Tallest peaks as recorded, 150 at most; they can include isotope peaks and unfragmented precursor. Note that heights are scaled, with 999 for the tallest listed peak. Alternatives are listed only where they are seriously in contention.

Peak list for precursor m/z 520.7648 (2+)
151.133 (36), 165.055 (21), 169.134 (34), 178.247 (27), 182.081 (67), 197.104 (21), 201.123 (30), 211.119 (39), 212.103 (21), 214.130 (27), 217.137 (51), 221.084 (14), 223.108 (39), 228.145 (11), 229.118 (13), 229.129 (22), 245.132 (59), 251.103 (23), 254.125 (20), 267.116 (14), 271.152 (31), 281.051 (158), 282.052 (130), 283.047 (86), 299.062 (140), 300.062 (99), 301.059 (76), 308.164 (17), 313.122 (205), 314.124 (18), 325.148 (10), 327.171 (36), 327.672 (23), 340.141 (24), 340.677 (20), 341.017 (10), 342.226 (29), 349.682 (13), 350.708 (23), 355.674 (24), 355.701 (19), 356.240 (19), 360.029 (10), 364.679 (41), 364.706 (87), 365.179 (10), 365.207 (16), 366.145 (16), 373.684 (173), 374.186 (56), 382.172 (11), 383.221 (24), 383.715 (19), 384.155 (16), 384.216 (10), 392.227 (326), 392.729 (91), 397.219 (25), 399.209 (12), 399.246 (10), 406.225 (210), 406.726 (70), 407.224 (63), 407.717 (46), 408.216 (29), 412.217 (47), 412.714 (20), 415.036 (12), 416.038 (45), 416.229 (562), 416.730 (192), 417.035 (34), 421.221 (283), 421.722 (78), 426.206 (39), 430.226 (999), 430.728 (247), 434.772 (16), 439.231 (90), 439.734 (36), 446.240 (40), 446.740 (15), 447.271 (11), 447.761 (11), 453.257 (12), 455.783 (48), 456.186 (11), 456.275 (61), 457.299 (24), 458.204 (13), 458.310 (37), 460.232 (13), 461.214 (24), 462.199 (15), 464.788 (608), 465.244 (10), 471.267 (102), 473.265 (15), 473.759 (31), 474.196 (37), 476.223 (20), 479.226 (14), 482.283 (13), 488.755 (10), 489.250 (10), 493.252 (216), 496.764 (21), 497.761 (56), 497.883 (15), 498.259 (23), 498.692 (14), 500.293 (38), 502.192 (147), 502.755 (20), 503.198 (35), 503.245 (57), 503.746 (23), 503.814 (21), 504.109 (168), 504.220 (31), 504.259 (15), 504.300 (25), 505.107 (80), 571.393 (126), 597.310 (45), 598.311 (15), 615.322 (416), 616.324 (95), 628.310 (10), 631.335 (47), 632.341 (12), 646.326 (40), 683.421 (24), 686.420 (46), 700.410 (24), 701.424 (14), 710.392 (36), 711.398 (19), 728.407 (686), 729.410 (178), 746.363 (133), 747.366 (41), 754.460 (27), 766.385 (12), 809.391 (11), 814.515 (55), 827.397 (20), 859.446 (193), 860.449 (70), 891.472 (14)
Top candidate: GRKGTDIMY [confident]
Mods: none; Formula: C44H73N13O14S; Protein's organism: Homo sapiens; Stretches of unproven order: G1-R2
Interpreted peaks: 430.23 -> b8^2+ | 728.41 -> b7 | 615.32 -> b6 | 421.22 -> b8-H2O^2+ | 430.73 -> b8^2+ 13C | 313.12 -> y2 | 859.45 -> b8 | 729.41 -> b7 13C | 616.32 -> b6 13C | 364.71 -> b7^2+ | 421.72 -> b8-H2O^2+ 13C | 860.45 -> b8 13C | 182.08 -> y1 | 597.31 -> b6-H2O | 426.21 -> y3 | 500.29 -> b5 | 710.39 -> b7-H2O | 342.23 -> b3 | 214.13 -> b2 | 700.41 -> a7 | 197.10 -> b2-NH3 | 827.40 -> y7 | 355.70 -> b7-H2O^2+ | 711.40 -> b7-H2O 13C | 314.12 -> y2 13C | 308.16 -> b6^2+ | 365.21 -> b7^2+ 13C | 598.31 -> b6-H2O 13C | 482.28 -> b5-H2O | 809.39 -> y7-H2O | 399.25 -> b4

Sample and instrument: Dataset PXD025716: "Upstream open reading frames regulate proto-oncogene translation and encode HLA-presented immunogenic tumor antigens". The sample derives from Homo sapiens. Sample details: material: CD34-enriched hematopoietic progenitor cells from mobilized blood; clinical group: benign (no hematological malignancy); extract: HLA class I peptides (W6/32 immunoaffinity); method: nano-LC-MS/MS, Orbitrap Fusion Lumos, CID, positive. The analysis was done without digesting the sample with a protease. MS2 fragmentation method: CID.